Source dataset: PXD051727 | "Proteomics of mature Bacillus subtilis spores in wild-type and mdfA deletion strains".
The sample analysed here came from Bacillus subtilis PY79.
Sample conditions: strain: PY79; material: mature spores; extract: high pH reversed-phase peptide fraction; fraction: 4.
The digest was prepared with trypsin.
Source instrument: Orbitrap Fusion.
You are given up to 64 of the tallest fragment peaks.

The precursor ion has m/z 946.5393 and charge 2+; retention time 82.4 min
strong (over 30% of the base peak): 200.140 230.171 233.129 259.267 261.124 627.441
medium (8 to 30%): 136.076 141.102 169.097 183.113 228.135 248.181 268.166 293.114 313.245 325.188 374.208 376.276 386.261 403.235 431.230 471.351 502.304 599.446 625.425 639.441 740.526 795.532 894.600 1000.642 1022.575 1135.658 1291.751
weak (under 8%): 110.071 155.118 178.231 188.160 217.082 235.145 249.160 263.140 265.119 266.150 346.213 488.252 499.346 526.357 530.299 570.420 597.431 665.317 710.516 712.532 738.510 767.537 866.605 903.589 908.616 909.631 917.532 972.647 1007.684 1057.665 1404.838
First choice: NLPYIGVLK[TMT6plex]PAVYES 80%
Peaks accounted for: imm. Y 136.076, a2 200.140, y2-H2O 217.082, b2 228.135, cleaved tag 230.171, b3 325.188, b4 488.252, y6 665.317, y7 1022.575, y8 1135.658, y10 1291.751, y11 1404.838